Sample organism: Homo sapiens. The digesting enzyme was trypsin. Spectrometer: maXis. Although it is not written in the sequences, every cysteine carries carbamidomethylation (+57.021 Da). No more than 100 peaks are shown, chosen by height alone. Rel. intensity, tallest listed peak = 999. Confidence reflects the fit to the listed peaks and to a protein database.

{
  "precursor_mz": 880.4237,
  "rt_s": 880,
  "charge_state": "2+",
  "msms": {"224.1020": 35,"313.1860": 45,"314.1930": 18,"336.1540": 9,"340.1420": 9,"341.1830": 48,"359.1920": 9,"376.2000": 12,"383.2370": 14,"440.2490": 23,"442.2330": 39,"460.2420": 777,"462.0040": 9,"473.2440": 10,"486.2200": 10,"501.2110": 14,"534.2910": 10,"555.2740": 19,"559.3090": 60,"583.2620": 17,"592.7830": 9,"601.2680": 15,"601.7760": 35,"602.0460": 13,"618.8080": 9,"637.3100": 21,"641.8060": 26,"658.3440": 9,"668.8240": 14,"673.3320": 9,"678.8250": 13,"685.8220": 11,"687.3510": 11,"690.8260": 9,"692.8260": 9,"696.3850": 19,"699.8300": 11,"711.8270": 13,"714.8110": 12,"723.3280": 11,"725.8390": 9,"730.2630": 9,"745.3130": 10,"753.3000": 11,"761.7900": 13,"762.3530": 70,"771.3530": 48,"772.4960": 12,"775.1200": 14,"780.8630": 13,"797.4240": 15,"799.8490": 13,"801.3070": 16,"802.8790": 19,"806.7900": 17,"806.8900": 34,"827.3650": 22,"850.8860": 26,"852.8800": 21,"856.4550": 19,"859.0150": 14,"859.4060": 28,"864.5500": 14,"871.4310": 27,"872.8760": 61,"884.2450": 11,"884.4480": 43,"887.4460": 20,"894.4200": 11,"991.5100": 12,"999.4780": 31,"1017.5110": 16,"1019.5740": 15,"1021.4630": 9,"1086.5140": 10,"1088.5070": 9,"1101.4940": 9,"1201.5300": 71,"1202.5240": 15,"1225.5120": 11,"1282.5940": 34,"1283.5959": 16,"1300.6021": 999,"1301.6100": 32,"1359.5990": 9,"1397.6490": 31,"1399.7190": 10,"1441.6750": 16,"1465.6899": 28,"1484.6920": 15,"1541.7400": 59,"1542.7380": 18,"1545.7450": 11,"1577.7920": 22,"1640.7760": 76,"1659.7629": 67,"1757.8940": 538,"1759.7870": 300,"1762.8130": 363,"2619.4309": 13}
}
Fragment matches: 460.2420 is y5 | 1359.5990 is y14 | 559.3090 is b6 | 797.4240 is b8 | 884.4480 is b9 | 999.4780 is b10 | 1086.5140 is b11 | 1201.5300 is b12 | 601.2680 is b12++ | 1300.6021 is b13 | 1397.6490 is b14 | 1484.6920 is b15 | 771.3530 is b16++ | 1640.7760 is b17 | 442.2330 is y5-H2O | 1282.5940 is b13-H2O | 641.8060 is b13-H2O++ | 762.3530 is b16-H2O++ | 856.4550 is a9 | 871.4310 is prec-H2O++ | 341.1830 is int VPSG | 359.1920 is int TVAS | 1202.5240 is b12 iso1 | 1283.5959 is b13-H2O iso1 | 1301.6100 is b13 iso1
First choice: VTTVASHTSDSDVPSGVT, 0.99
Formula: C72H118N20O31; Calculated mass: 1758.8272 Da; Precursor error: +3.2 ppm; Bonds covered: 12 of 17; Protein match: Clusterin (CLU, P10909); Protein positions: 386-403; Protein's organism: Homo sapiens; Observed mass: 1758.833 Da; Residues the ladder does not order: V1-V4, A5-S6, H7-T8